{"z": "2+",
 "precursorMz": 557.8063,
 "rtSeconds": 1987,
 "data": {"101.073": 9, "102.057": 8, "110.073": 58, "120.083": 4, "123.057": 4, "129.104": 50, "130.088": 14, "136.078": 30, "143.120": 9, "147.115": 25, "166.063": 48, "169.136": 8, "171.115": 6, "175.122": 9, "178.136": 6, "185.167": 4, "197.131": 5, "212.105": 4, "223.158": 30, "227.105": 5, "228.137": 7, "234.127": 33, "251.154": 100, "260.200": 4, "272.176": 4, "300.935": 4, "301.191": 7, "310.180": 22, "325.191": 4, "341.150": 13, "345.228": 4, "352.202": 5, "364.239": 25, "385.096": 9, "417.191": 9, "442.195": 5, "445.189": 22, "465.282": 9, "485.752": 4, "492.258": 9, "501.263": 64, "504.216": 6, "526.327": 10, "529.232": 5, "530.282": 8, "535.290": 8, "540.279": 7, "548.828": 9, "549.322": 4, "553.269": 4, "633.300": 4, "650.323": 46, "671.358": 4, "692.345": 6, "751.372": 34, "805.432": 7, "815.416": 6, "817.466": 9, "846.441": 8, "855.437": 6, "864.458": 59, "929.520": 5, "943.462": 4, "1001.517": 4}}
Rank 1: IHLTPNEYK
Confidence: firm
Modifications: none
Monoisotopic mass: 1113.5819 Da
Error: +14.5 ppm
Intensity explained: 65%
Backbone bonds with an ion: 7 of 8
Source protein: Response regulator transcription factor (RAK27_01985, A0AAW9JXL6)
Species: Carnobacterium maltaromaticum
Precursor neutral mass: 1113.598 Da
Order not shown by the fragments: N6-E7
Fragment assignments: b(2) (251.154), y(8)++ (501.263), y(7) (864.458), imm H (110.073), y(1)-H2O (129.104), y(5) (650.323), y(6) (751.372), imm Y (136.078), a(2) (223.158), b(3) (364.239), y(1) (147.115), y(2) (310.180), y(1)-NH3 (130.088), int. PNE (341.150), y(8)-H2O++ (492.258), y(7)-H2O (846.441), imm E (102.057), b(7) (805.432), int. PNEY (504.216), int. HLT (352.202), y(5)-NH3 (633.300), y(4) (553.269), y(8) (1001.517), int. PN (212.105)
Another precursor seems to contribute: GLGAGSNPDIGR [z=2] - b(2) (171.115), y(1) (175.122), b(3) (228.137), y(3) (345.228), y(6) (671.358), y(8) (815.416)

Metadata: Recorded for this sample: material: bacterial cells; medium: meat simulation medium; time: exponential growth phase. Protein digestion was performed with trypsin. Fragment spectra were generated by HCD and measured on Q Exactive HF-X.